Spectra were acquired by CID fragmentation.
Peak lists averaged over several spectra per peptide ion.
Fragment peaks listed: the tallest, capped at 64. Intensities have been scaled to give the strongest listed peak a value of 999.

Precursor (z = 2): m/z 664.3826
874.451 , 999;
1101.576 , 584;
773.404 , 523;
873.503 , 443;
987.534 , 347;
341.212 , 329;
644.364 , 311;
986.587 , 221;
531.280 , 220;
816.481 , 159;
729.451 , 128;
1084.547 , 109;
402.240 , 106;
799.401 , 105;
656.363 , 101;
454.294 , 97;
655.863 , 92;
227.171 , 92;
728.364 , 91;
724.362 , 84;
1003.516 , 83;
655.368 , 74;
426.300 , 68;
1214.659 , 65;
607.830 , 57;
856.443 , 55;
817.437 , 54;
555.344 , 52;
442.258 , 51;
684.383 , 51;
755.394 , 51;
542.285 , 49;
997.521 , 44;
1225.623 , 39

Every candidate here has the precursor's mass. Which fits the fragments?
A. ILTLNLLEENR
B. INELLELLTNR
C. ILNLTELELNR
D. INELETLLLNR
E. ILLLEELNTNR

Best fit: C
The counts of b and y ions that match are 6 for A, 2 for B, 14 for C, 4 for D and 4 for E.

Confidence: near certain, 99%
Fragment annotation:
ion	m/z
b2	227.171
b3	341.212
y3	402.240
a4	426.300
LNLT internal	442.258
b4	454.294
y4	531.280
y9-H2O++	542.285
b5	555.344
y10++	607.830
y5	644.364
prec-H2O++	655.368
prec-NH3++	655.863
prec-NH3++ iso1	656.363
b6	684.383
y6-H2O	755.394
y6	773.404
y7-H2O	856.443
y7	874.451
y8	987.534
y9-NH3	1084.547
y9	1101.576
y10	1214.659